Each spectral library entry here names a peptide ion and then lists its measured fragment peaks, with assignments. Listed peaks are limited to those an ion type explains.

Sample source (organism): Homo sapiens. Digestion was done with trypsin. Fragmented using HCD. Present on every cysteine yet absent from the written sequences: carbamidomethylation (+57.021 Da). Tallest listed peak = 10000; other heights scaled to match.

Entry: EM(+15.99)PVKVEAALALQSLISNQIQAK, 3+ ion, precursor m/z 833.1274
mz 101.071 intens 2458 (immonium Q), mz 129.102 intens 1994 (y1-H2O), mz 147.113 intens 1983 (y1), mz 200.140 intens 1767 (y2-H2O), mz 201.125 intens 1591 (y2-NH3), mz 218.151 intens 2730 (y2), mz 277.086 intens 2277 (b2), mz 329.185 intens 2228 (y3-NH3),
mz 346.211 intens 2177 (y3), mz 486.254 intens 2319 (b9(2+)), mz 542.788 intens 3722 (b10(2+)), mz 578.307 intens 5668 (b11(2+)), mz 634.859 intens 2231 (b12(2+)), mz 698.893 intens 2283 (b13(2+)), mz 788.429 intens 10000 (y7), mz 884.492 intens 1330 (y8-NH3),
mz 901.514 intens 7781 (y8), mz 1084.613 intens 3209 (y10-NH3), mz 1101.620 intens 6704 (y10), mz 1155.607 intens 4977 (b11)
Conf.: high

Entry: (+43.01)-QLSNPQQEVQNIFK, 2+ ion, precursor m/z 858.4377
mz 101.071 intens 558 (immonium Q), mz 120.081 intens 1493 (immonium F), mz 129.103 intens 516 (y1-H2O), mz 144.077 intens 2053 (a1), mz 147.113 intens 1630 (y1), mz 172.072 intens 10000 (b1), mz 226.119 intens 944 (internal PQ), mz 228.135 intens 523 (internal VQ),
mz 229.119 intens 1084 (internal EV), mz 285.156 intens 4271 (b2), mz 294.181 intens 2830 (y2), mz 354.177 intens 2602 (b3-H2O), mz 355.163 intens 894 (b3-NH3), mz 372.190 intens 1153 (b3), mz 468.222 intens 1169 (b4-H2O), mz 521.309 intens 1236 (y4),
mz 615.828 intens 3706 (y10(2+)), mz 649.368 intens 954 (y5), mz 748.437 intens 920 (y6), mz 877.479 intens 957 (y7), mz 1005.535 intens 1137 (y8), mz 1133.601 intens 465 (y9), mz 1230.650 intens 8240 (y10), mz 1344.685 intens 1083 (y11),
mz 1345.694 intens 1213 (y11+i), mz 1431.725 intens 1680 (y12)
Conf.: high

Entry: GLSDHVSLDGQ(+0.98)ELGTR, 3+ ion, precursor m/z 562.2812
mz 110.072 intens 506 (immonium H), mz 141.067 intens 316 (internal GT-H2O), mz 143.119 intens 4709 (a2), mz 158.094 intens 447 (y1-NH3), mz 159.078 intens 597 (internal GT), mz 171.114 intens 1273 (b2), mz 173.057 intens 393 (internal DG), mz 175.120 intens 1556 (y1),
mz 187.073 intens 1229 (internal GQ(+0.98)), mz 223.642 intens 468 (y4(2+)), mz 237.137 intens 464 (internal HV), mz 276.169 intens 690 (y2), mz 302.100 intens 505 (internal DGQ(+0.98)), mz 315.179 intens 322 (y3-H2O), mz 316.116 intens 400 (internal GQ(+0.98)E), mz 316.162 intens 540 (y3-NH3),
mz 322.117 intens 600 (internal SDH-H2O), mz 333.190 intens 10000 (y3), mz 340.128 intens 1760 (internal SDH), mz 439.196 intens 1440 (internal SDHV), mz 446.275 intens 7559 (y4), mz 482.237 intens 599 (b10-H2O(2+)), mz 510.235 intens 857 (b5), mz 557.309 intens 1157 (y5-H2O),
mz 575.319 intens 7295 (y5), mz 581.310 intens 627 (a6), mz 609.304 intens 2065 (b6), mz 668.338 intens 343 (a7), mz 678.326 intens 899 (b7-H2O), mz 686.353 intens 384 (y6-H2O), mz 696.337 intens 1975 (b7), mz 704.363 intens 977 (y6),
mz 743.376 intens 546 (y7-H2O), mz 748.858 intens 589 (y14-H2O(2+)), mz 757.864 intens 838 (y14(2+)), mz 761.384 intens 2830 (y7), mz 791.411 intens 903 (b8-H2O), mz 809.422 intens 1187 (b8), mz 858.405 intens 413 (y8-H2O), mz 876.412 intens 1926 (y8),
mz 924.448 intens 1766 (b9), mz 981.471 intens 1625 (b10), mz 1058.524 intens 339 (y10-H2O), mz 1076.531 intens 1249 (y10), mz 1092.512 intens 530 (b11-H2O), mz 1110.515 intens 1459 (b11), mz 1175.597 intens 313 (y11), mz 1221.540 intens 461 (b12-H2O),
mz 1239.563 intens 1268 (b12)
Conf.: high